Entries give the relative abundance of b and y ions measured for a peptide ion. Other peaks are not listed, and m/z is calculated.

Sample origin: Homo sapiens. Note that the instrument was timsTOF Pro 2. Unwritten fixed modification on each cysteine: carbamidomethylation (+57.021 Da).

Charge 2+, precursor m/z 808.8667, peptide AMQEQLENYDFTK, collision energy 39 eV
<peaks>
- (331.143 79) b3
- (395.229 69) y3
- (460.186 54) b4
- (510.256 71) y4
- (588.245 100) b5
- (673.319 46) y5
- (701.329 54) b6
- (787.362 72) y6
- (916.405 56) y7
- (944.414 44) b8
- (1029.489 52) y8
- (1157.547 27) y9
- (1286.590 61) y10
- (1470.621 93) b12
</peaks>

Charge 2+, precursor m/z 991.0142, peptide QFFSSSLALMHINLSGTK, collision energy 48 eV
<peaks>
- (392.214 65) y4
- (423.203 36) b3
- (505.298 50) y5
- (684.299 91) b6
- (869.484 36) y8
- (1000.524 26) y9
- (1113.609 100) y10
- (1184.646 46) y11
- (1297.730 59) y12
</peaks>

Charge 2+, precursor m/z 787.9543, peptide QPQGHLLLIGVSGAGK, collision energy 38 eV
<peaks>
- (332.193 47) y4
- (354.177 53) b3
- (419.225 72) y5
- (575.315 59) y7
- (661.342 27) b6
- (688.399 100) y8
- (774.426 44) b7
- (801.483 90) y9
- (914.567 44) y10
- (1000.594 42) b9
- (1027.651 72) y11
- (1221.731 58) y13
</peaks>

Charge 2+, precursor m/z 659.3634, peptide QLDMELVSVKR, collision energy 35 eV
<peaks>
- (357.177 68) b3
- (489.314 64) y4
- (588.383 100) y5
- (617.260 90) b5
- (701.467 45) y6
- (830.509 100) y7
- (961.550 77) y8
- (1076.577 36) y9
- (1189.661 74) y10
</peaks>

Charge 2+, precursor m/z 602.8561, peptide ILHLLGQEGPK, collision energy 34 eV
<peaks>
- (301.187 49) y3
- (364.234 100) b3
- (430.230 42) y4
- (477.318 45) b4
- (558.288 22) y5
- (590.402 43) b5
- (615.310 89) y6
- (647.424 67) b6
- (728.394 96) y7
- (841.478 72) y8
- (961.547 4) b9
- (978.537 26) y9
- (1091.621 21) y10
</peaks>

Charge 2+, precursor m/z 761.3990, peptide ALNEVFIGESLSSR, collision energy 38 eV
<peaks>
- (299.171 22) b3
- (349.183 36) y3
- (428.214 55) b4
- (462.267 27) y4
- (527.282 31) b5
- (549.299 37) y5
- (674.351 23) b6
- (678.342 20) y6
- (735.363 72) y7
- (787.435 10) b7
- (844.456 20) b8
- (848.447 100) y8
- (973.499 18) b9
- (995.516 42) y9
- (1094.584 38) y10
- (1223.627 32) y11
- (1337.670 21) y12
</peaks>